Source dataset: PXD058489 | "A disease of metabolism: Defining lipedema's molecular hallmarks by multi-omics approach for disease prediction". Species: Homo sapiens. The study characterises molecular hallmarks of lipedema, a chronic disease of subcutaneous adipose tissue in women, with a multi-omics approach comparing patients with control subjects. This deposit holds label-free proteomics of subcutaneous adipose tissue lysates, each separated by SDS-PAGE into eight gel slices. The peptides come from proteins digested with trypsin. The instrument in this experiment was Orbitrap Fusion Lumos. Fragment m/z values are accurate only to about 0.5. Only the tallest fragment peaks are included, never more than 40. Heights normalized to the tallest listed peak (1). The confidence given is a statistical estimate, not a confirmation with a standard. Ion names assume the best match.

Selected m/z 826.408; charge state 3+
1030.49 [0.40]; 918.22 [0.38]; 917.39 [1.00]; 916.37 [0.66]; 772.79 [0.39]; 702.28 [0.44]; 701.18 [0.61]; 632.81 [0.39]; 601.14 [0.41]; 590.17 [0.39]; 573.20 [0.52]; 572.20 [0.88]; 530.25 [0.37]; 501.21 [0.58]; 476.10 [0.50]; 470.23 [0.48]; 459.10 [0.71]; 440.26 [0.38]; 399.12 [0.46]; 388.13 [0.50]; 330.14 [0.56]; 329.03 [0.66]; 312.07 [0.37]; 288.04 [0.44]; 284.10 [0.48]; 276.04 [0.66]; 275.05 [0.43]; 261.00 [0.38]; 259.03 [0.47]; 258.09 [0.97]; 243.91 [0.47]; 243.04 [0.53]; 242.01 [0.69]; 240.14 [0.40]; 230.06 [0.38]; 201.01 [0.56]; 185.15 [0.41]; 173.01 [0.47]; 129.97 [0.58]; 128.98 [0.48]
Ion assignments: 275.05: y_2 | 388.13: y_3 | 501.21: y_4 | 572.20: y_5 | 916.37: y_9 | 590.17: b_5 | 128.98: y_1-H2O | 701.18: y_6 or y_14^2
Best match: Q[+0.9840]EAFLENEDLGNSLGSAEALLQK (50%) or QEAFLEN[+0.9840]EDLGNSLGSAEALLQK (10%) or QEAFLENEDLGN[+0.9840]SLGSAEALLQK (5%)
Precursor neutral mass: 2476.202 Da